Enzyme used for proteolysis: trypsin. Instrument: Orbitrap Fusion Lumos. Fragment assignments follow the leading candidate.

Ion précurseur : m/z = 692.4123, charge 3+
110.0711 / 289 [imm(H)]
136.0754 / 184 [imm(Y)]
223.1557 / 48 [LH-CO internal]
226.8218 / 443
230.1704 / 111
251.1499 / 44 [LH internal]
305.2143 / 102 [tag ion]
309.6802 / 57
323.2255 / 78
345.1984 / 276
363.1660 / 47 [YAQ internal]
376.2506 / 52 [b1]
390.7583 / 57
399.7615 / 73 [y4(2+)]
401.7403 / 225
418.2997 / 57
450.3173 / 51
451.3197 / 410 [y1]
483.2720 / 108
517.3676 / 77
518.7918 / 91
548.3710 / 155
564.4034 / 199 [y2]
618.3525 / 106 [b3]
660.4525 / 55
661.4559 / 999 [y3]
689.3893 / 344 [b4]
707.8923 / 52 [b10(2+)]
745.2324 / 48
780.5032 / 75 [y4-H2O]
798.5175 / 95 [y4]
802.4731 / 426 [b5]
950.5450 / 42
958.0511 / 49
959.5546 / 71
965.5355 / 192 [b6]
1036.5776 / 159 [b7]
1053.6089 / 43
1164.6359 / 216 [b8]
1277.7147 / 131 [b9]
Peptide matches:
1. (tmtpro)-ANQALYAQLHPIK(tmtpro), probability 0.99
Chemical formula: C83[13C]14H157N21[15N]4O24
Calculated mass: 2074.2184 Da
Matched intensity: 67%
Bond coverage: 11 of 12
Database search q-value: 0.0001
Observed mass: 2074.215 Da
Order not fixed by the main ion series: N2-Q3